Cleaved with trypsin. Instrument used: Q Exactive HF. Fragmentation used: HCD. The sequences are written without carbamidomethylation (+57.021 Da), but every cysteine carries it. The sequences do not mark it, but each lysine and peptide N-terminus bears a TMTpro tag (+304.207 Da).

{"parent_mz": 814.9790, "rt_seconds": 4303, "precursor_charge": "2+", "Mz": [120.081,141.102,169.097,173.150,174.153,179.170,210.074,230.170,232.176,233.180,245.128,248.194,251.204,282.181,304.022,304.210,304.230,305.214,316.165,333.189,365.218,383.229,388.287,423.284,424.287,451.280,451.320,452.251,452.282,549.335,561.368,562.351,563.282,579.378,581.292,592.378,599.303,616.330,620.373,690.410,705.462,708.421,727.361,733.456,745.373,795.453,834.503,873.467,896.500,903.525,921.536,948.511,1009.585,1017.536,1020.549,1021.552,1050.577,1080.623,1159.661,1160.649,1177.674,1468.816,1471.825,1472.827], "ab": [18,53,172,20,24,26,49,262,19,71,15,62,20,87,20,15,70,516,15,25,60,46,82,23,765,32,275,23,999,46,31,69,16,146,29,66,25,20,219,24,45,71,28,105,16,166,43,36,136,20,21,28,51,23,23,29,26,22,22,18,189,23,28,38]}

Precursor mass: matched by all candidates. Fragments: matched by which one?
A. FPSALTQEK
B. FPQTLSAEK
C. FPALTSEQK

Answer C: FPALTSEQK. Number of matched b and y ions: 7 for A, 5 for B and 15 for C.

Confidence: near certain
Fragment assignments: [(452.282, "b1+"), (424.287, "a1+"), (305.214, "whole tag"), (451.320, "y1+"), (620.373, "b3+"), (1177.674, "y8+"), (169.097, "internal PA"), (795.453, "y4+"), (579.378, "y2+"), (896.500, "y5+"), (733.456, "b4+"), (282.181, "internal PAL"), (708.421, "y3+"), (562.351, "y2-NH3+"), (592.378, "a3+"), (141.102, "internal PA-CO"), (1009.585, "y6+"), (383.229, "internal PALT"), (549.335, "b2+"), (705.462, "a4+"), (834.503, "b5+"), (561.368, "y2-H2O+"), (1050.577, "b7+"), (599.303, "internal PALTSE"), (690.410, "y3-H2O+"), (1159.661, "y8-H2O+"), (1080.623, "y7+"), (921.536, "b6+"), (903.525, "b6-H2O+"), (120.081, "Imm-F")]